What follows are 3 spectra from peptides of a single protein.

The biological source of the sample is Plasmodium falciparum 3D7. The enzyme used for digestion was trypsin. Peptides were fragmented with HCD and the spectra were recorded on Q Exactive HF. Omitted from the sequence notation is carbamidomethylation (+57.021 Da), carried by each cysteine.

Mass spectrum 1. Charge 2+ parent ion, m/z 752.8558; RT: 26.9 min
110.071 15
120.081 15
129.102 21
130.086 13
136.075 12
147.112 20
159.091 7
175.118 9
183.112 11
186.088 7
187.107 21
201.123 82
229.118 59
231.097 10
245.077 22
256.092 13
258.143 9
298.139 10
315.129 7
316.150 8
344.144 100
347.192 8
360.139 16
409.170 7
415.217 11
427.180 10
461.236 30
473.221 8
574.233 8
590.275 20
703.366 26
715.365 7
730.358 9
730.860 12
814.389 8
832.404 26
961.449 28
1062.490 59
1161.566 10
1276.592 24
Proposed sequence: VEDVTEELENAEK - very strong, 99%
Matched peaks:
110.071 15 ?
120.081 15 ?
129.102 21 y(1)-H2O
130.086 13 y(1)-NH3
136.075 12 ?
147.112 20 y(1)
159.091 7 ?
175.118 9 ?
183.112 11 ?
186.088 7 int(NA)
187.107 21 ?
201.123 82 a(2)
229.118 59 b(2)
231.097 10 int(TE)
245.077 22 int(ED)
256.092 13 ?
258.143 9 y(2)-H2O
298.139 10 ?
315.129 7 int(ENA)
316.150 8 a(3)
344.144 100 b(3)
347.192 8 y(3)
360.139 16 int(TEE)
409.170 7 ?
415.217 11 ?
427.180 10 ?
461.236 30 y(4)
473.221 8 int(TEEL)
574.233 8 ?
590.275 20 y(5)
703.366 26 y(6)
715.365 7 ?
730.358 9 ?
730.860 12 ?
814.389 8 y(7)-H2O
832.404 26 y(7)
961.449 28 y(8)
1062.490 59 y(9)
1161.566 10 y(10)
1276.592 24 y(11)

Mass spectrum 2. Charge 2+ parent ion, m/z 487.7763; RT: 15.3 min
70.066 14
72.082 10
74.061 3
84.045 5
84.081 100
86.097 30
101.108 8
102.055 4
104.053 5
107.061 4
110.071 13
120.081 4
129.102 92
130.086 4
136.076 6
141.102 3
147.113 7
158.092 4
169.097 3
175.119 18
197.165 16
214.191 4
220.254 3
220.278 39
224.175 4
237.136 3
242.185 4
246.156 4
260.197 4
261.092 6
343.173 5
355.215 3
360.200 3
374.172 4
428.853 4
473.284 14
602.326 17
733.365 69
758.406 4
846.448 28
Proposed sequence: KIMEINAR - very strong, 99%
Matched peaks:
70.066 14 ?
72.082 10 ?
74.061 3 ?
84.045 5 imm. E-H2O
84.081 100 imm. K-NH3
86.097 30 imm. L/I
101.108 8 a(1)
102.055 4 imm. E
104.053 5 imm. M
107.061 4 ?
110.071 13 ?
120.081 4 ?
129.102 92 ?
130.086 4 ?
136.076 6 ?
141.102 3 ?
147.113 7 ?
158.092 4 y(1)-NH3
169.097 3 ?
175.119 18 y(1)
197.165 16 ?
214.191 4 a(2)
220.254 3 ?
220.278 39 ?
224.175 4 b(2)-H2O
237.136 3 ?
242.185 4 b(2)
246.156 4 y(2)
260.197 4 ?
261.092 6 ?
343.173 5 y(3)-NH3
355.215 3 b(3)-H2O
360.200 3 y(3)
374.172 4 int(IME)
428.853 4 ?
473.284 14 y(4)
602.326 17 y(5)
733.365 69 y(6)
758.406 4 ?
846.448 28 y(7)

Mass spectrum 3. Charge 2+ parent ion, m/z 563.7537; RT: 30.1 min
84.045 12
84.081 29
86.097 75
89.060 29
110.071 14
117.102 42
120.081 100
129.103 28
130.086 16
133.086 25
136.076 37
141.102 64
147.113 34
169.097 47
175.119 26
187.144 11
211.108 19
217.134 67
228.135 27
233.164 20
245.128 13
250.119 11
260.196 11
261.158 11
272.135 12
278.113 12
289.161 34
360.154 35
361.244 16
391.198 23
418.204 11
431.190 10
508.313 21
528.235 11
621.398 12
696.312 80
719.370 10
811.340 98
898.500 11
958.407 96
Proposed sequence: APFDMFENR - very strong, 99%
Matched peaks:
84.045 12 imm. E-H2O
84.081 29 ?
86.097 75 ?
89.060 29 ?
110.071 14 ?
117.102 42 ?
120.081 100 imm. F
129.103 28 ?
130.086 16 ?
133.086 25 ?
136.076 37 ?
141.102 64 a(2)
147.113 34 ?
169.097 47 b(2)
175.119 26 y(1)
187.144 11 ?
211.108 19 ?
217.134 67 int(PF-CO)
228.135 27 ?
233.164 20 ?
245.128 13 int(PF)
250.119 11 ?
260.196 11 ?
261.158 11 ?
272.135 12 y(2)-NH3
278.113 12 ?
289.161 34 y(2)
360.154 35 int(PFD)
361.244 16 ?
391.198 23 ?
418.204 11 y(3)
431.190 10 b(4)
508.313 21 ?
528.235 11 y(8)++
621.398 12 ?
696.312 80 y(5)
719.370 10 ?
811.340 98 y(6)
898.500 11 ?
958.407 96 y(7)

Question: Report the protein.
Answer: Heat shock protein 90 (PF3D7_0708400, Q8IC05).

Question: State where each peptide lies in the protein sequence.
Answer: VEDVTEELENAEK (277-289), APFDMFENR (366-374), KIMEINAR (651-658).

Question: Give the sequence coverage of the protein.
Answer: Sequence coverage is 4% (30 of 745 residues).